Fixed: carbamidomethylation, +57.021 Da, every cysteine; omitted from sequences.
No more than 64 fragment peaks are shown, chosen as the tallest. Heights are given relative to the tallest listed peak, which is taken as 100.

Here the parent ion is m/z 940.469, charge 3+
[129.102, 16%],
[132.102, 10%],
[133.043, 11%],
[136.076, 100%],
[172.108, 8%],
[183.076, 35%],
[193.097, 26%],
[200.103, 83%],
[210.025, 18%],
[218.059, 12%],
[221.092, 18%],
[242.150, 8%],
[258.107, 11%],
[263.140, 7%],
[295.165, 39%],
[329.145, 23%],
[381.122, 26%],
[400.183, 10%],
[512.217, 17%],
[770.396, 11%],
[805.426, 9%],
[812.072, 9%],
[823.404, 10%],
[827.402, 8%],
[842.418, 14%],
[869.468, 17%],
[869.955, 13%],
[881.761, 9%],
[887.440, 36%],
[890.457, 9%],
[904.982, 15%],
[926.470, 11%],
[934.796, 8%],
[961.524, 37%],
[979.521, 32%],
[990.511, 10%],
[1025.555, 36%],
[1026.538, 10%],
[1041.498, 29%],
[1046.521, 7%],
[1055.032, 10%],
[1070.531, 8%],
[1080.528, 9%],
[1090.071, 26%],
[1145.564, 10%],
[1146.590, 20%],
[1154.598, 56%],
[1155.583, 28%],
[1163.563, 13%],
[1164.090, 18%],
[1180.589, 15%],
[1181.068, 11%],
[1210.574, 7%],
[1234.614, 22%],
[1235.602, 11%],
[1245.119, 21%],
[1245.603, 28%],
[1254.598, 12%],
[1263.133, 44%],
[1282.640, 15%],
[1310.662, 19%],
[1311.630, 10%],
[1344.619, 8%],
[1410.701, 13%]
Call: AQEAEAARVDLQKKAQALQEECGYL (99%)
Share of listed intensity explained: 59%; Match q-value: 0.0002; Protein: Neurofilament heavy polypeptide (NEFH, P12036); Position in protein: 206-230; Species: Homo sapiens; Order taken from the database: A1-Q2, E5-R8, L11-Q12, K13-A15
Peak annotations: {"y1": 132.102, "imm(C(cam))": 133.043, "imm(Y)": 136.076, "a2": 172.108, "b2-17": 183.076, "int. GY-28": 193.097, "b2": 200.103, "int. CG": 218.059, "int. GY": 221.092, "int. LQ": 242.150, "int. QE": 258.107, "y2": 295.165, "b3": 329.145, "int. CGY": 381.122, "b4": 400.183, "y4": 512.217, "b15(2+)": 805.426, "b8": 827.402, "b16(2+)": 869.468, "b17(2+)": 904.982, "b9": 926.470, "p-17(3+)": 934.796, "b18(2+)": 961.524, "b19(2+)": 1025.555, "b10": 1041.498, "b20(2+)": 1090.071, "b22(2+)": 1234.614, "b23-17(2+)": 1254.598, "b23(2+)": 1263.133, "b12": 1282.640, "y23(2+)": 1310.662}

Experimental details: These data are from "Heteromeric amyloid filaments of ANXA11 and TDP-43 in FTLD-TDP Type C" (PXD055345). The analysed material came from Homo sapiens. Enzyme: chymotrypsin. Spectra were acquired by HCD fragmentation; the instrument was Q Exactive Plus.